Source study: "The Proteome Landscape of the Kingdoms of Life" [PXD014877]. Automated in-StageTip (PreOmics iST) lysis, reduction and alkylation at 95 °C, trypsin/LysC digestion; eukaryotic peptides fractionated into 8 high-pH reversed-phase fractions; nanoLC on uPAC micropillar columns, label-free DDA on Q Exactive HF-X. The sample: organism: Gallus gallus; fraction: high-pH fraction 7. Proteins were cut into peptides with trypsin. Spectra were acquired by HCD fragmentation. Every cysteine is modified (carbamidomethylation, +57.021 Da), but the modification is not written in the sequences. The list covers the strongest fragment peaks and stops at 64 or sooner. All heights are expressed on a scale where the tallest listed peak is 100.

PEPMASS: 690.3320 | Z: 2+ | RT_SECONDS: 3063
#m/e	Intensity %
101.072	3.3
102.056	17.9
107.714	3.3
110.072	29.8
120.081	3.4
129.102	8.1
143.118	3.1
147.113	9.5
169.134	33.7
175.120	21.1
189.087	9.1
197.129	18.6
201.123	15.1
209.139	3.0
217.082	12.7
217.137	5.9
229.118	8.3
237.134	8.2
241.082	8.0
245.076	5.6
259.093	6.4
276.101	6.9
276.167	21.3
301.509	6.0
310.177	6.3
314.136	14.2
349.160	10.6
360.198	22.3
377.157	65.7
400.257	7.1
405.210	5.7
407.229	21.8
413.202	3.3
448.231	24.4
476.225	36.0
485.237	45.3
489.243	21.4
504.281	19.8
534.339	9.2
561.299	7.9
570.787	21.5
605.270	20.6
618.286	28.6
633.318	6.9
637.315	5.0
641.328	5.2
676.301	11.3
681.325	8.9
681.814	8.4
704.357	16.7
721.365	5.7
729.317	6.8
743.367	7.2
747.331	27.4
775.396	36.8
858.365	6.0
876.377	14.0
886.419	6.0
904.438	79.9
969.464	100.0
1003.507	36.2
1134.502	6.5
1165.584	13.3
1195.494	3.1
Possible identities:
- (-17.03)-QQHVEAAEVETR, 99%
PTMs: cyclisation to pyroglutamate on the N-terminus | Formula: C57H90N18O22 | Precursor mass error: +1.3 ppm | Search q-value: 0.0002 | Taxon: Gallus gallus | Order taken from the database: Q1-Q2
Peak assignments: 101.072 = immonium Q, 102.056 = immonium E, 110.072 = immonium H, 175.120 = y1, 201.123 = VE-28 internal, 209.139 = HV-28 internal, 229.118 = VE internal, 237.134 = HV internal, 276.167 = y2, 349.160 = a3, 377.157 = b3, 405.210 = y3, 448.231 = a4, 476.225 = b4, 504.281 = y4, 570.787 = y10^2, 605.270 = b5, 633.318 = y5, 676.301 = b6, 681.325 = prec-18^2, 681.814 = prec-17^2, 704.357 = y6, 775.396 = y7, 858.365 = b8-18, 876.377 = b8, 886.419 = y8-18, 904.438 = y8, 1003.507 = y9